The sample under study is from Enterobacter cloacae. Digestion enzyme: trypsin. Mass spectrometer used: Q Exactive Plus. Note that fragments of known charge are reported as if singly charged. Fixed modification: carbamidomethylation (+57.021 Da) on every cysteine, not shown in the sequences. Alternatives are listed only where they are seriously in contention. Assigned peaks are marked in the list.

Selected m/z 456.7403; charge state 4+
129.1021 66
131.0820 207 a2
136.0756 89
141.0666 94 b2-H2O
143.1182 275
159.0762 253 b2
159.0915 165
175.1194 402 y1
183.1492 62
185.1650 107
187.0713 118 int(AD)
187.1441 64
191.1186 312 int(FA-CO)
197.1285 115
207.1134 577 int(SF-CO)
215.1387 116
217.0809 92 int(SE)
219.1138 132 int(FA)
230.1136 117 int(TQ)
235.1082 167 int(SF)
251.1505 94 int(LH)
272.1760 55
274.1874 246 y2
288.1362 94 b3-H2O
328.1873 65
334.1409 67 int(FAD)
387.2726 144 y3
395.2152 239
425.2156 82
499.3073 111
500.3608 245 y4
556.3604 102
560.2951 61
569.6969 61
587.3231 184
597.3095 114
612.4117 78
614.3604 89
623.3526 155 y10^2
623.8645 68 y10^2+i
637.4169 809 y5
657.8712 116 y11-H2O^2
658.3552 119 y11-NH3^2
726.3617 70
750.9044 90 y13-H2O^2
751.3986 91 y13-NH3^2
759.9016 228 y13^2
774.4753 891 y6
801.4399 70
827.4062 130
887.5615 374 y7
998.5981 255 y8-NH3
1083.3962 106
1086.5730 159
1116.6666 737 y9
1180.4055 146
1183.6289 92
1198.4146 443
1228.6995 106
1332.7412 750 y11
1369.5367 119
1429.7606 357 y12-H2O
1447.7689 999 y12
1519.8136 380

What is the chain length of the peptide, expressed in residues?
Its length is 16 residues.

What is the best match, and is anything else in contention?
ASFADSETQLHHLIVR
Match probability: 99%

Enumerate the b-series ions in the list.
b2.

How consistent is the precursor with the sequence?
Calc. m/z 456.7404, error -0.3 ppm.